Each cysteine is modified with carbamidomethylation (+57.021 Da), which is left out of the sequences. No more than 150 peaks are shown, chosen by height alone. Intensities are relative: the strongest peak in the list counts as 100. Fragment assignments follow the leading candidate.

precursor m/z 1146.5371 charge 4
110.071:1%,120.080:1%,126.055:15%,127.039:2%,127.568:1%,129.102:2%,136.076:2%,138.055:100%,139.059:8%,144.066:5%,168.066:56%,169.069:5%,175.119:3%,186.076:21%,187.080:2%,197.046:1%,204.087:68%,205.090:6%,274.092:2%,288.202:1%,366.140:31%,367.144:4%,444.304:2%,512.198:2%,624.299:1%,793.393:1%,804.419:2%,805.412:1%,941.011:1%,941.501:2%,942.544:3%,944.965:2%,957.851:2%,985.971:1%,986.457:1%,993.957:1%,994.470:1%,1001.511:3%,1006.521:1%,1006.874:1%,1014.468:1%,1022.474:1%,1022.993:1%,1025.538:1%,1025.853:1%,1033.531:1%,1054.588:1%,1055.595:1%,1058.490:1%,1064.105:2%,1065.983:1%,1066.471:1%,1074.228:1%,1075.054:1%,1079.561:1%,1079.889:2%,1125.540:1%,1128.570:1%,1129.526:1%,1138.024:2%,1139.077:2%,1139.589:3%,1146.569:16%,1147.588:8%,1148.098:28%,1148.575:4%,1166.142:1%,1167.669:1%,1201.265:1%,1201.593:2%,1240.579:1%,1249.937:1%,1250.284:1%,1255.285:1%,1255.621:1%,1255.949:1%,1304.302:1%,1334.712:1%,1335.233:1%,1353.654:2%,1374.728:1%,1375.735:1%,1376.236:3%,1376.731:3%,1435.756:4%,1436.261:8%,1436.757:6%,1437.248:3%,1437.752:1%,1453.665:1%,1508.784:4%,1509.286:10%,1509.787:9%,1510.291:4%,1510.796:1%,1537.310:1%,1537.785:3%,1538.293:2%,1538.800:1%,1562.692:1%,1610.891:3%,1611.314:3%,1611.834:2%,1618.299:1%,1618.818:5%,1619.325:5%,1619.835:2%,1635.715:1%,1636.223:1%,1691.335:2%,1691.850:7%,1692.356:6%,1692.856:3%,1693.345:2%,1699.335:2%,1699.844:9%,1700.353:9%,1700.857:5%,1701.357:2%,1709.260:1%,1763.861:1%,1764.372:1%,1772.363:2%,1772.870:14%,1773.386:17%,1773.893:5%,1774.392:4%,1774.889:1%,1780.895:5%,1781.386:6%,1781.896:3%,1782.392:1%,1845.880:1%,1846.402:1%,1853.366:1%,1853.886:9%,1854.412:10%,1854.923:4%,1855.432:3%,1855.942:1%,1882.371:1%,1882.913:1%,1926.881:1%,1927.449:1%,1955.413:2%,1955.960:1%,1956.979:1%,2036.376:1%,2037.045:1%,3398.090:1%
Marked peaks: 138.06 [HexNAc fragment oxonium], 139.06 [HexNAc fragment oxonium iso1], 144.07 [HexNAc fragment oxonium], 168.07 [HexNAc-2H2O oxonium], 169.07 [HexNAc-2H2O oxonium iso1], 175.12 [y1], 186.08 [HexNAc-H2O oxonium], 187.08 [HexNAc-H2O oxonium iso1], 204.09 [HexNAc oxonium], 205.09 [HexNAc oxonium iso1], 366.14 [HexHexNAc oxonium], 367.14 [HexHexNAc oxonium iso1], 444.30 [y3], 512.20 [HexHexNAcFuc oxonium], 804.42 [y6], 941.50 [b8], 1054.59 [b9], 1055.60 [b9 iso1], 1167.67 [b10], 1435.76 [Y1^2], 1436.26 [Y1^2 iso1], 1436.76 [Y1^2 iso2], 1437.25 [Y1^2 iso3], 1508.78 [Y1+Fuc^2], 1509.29 [Y1+Fuc^2 iso1], 1509.79 [Y1+Fuc^2 iso2], 1510.29 [Y1+Fuc^2 iso3], 1699.34 [Y4^2]
Top hit: KIESINQQLLPLGNISDNMDRIR carrying about 1915 Da of N-glycan of unsettled composition, taking the precursor as the M+1 isotope peak
Estimated confidence: 90%
Precursor neutral mass: 4582.119 Da

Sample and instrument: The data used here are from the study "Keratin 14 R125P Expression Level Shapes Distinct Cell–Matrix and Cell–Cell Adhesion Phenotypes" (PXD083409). The analysed material came from Homo sapiens. Recorded for this sample: material: integrin adhesion complexes from keratinocytes; time: 72 h culture; extract: DTBP-crosslinked integrin adhesion complex isolation, in-gel trypsin digestion. Digestion of the proteins employed trypsin. Mass spectrometer: Q Exactive HF.